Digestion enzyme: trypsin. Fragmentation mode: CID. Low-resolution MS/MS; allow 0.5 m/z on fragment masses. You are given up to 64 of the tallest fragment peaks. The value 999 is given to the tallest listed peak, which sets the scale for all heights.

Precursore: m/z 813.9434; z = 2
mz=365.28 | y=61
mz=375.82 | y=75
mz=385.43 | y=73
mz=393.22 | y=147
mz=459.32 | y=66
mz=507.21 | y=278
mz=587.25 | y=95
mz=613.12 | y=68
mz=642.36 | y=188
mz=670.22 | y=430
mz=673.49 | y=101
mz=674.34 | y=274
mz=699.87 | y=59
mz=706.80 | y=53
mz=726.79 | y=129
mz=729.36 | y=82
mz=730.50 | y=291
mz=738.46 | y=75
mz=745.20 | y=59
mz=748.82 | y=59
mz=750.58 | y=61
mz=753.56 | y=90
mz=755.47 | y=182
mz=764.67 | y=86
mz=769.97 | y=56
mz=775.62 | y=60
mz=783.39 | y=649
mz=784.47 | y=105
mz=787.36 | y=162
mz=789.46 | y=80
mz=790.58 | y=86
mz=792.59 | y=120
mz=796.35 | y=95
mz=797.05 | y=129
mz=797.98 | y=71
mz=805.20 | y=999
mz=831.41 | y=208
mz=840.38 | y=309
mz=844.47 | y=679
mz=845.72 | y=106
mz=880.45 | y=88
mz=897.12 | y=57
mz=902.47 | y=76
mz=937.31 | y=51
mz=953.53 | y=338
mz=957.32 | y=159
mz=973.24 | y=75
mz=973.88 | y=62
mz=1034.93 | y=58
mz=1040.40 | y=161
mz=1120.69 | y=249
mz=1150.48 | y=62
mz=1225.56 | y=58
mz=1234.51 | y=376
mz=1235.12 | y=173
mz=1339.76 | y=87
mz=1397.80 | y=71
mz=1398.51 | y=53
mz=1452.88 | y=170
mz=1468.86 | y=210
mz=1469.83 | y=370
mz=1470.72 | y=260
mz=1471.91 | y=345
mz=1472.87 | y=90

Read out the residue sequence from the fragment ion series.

The precursor appears at m/z 813.9434 with charge 2+; its neutral mass is 1625.872 Da.

The y ladder begins at 19.018 (water plus a proton) and is read from the C-terminus:
y 459.32: +440.30 = residues left unassigned
y 587.25: +127.93 = Q
y 674.34: +87.09 = S
y 787.36: +113.02 = L/I
y 844.47: +57.11 = G
y 1120.69: +276.22 = a gap that may be E + F, or E + M(+15.99), or L/I + Y (this step gives no order)
y 1234.51: +113.82 = N
Whole peptide (MH+) minus the last y ion: 392.37 = Y with the terminal +229.16

The b series goes from the N-terminus, and its starting value is a proton (1.007):
b1 393.22: +392.21 = Y with the terminal +229.16
b2 507.21: +113.99 = N
b3 670.22: +163.01 = Y
b4 783.39: +113.17 = L/I
b5 840.38: +56.99 = G
b6 953.53: +113.15 = L/I
b7 1040.40: +86.87 = S
b9 1225.56: +185.16 = a gap that may be A + N, or G + Q (this step gives no order)
b10 1339.76: +114.20 = N
b11 1452.88: +113.12 = L/I
MH+ less water exceeds the last b ion by 155.99, corresponding to R

b 1225.56 plus y 459.32 differs from the neutral mass plus two protons by 56.99 = G

The spectrum matches [TMT6plex]-YNYIGLSQGNLR, whose calculated mass is 1625.873 Da. The masses do not tell L from I, so that choice is not read from the ladders.

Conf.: very strong
Explained peaks: 459.32 (y4), 587.25 (y5 +Q), 674.34 (y6 +S), 787.36 (y7 +L), 844.47 (y8 +G), 1120.69 (y10 +YI), 1234.51 (y11 +N), 393.22 (b1 +[TMT6plex]-Y), 507.21 (b2 +N), 670.22 (b3 +Y), 783.39 (b4 +I), 840.38 (b5 +G), 953.53 (b6 +L), 1040.40 (b7 +S), 1225.56 (b9 +QG), 1339.76 (b10 +N), 1452.88 (b11 +L), 1150.48 (b8-H2O), 365.28 (a1), 642.36 (a3), 755.47 (a4), 805.20 (prec-H2O 2+), 784.47 (b4 isotope)